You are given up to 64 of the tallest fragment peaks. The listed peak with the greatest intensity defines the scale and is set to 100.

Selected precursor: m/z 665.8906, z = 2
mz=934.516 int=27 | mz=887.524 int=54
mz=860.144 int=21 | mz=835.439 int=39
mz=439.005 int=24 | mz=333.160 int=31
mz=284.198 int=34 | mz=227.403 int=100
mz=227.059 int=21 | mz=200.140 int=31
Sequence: GLLIVFSGPSGVGK
How sure: possible, 60%
Runners-up: none in contention
Fragment assignments:
- b3, 284.198
- y9, 835.439
- y10, 934.516

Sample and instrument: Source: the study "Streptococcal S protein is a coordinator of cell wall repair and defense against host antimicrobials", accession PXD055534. Sample origin: Streptococcus pneumoniae D39. Conditions of this sample: strain: D39; material: cell lysate; medium: C+Y medium; time: exponential phase (OD600 0.2); extract: GFP-Trap pull-down. Proteins were digested with trypsin. Acquisition was done on Orbitrap Exploris 480.